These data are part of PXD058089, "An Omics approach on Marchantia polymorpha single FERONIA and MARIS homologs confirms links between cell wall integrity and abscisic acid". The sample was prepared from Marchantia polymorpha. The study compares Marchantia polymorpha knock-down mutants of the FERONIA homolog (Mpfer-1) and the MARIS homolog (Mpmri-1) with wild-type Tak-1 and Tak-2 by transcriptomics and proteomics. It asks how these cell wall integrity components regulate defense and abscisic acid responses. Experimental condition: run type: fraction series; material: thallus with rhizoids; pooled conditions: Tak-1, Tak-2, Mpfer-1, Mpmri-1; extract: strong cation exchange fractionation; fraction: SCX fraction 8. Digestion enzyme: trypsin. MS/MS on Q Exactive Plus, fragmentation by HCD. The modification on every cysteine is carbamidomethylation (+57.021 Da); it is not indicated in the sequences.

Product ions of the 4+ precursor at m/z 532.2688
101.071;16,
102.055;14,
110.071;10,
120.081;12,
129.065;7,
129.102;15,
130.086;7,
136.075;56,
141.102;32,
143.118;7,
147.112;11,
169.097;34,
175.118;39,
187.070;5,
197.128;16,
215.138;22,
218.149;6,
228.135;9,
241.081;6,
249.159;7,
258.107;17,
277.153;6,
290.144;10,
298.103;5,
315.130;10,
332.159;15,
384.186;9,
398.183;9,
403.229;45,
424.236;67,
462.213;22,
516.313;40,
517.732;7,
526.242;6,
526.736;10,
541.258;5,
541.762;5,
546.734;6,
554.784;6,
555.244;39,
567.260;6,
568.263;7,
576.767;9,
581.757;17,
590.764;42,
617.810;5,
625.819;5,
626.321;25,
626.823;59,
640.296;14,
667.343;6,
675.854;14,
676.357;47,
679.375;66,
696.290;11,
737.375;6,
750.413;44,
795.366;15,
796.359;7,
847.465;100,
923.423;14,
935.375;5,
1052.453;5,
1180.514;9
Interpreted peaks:
- 101.071: imm. Q
- 102.055: imm. E
- 110.071: imm. H
- 129.065: int. GA
- 136.075: imm. Y
- 141.102: int. PA-CO
- 169.097: int. PA
- 175.118: y1
- 187.070: int. AD
- 197.128: int. VP
- 228.135: int. VQ
- 249.159: int. YL-CO
- 258.107: int. QE
- 277.153: int. YL
- 290.144: y2
- 315.130: int. QEG
- 332.159: int. PAY
- 398.183: b7^2+
- 403.229: y3
- 424.236: y7^2+
- 462.213: b8^2+
- 516.313: y4
- 517.732: b9-H2O^2+
- 526.736: b9^2+
- 546.734: b10-NH3^2+
- 555.244: b10^2+
- 581.757: b11-H2O^2+
- 590.764: b11^2+
- 640.296: b12^2+
- 679.375: y5
- 696.290: b6
- 750.413: y6
- 795.366: b7
- 847.465: y7
- 923.423: b8
- 1052.453: b9
- 1180.514: b11
Candidates:
  HKADDEVQEGAVPAYLLDR (prob. 99%)
Error: +1.0 ppm; Intensity explained: 73%; Backbone bonds with an ion: 13 of 18; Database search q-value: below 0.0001; Order not fixed by the main ion series: H1-E6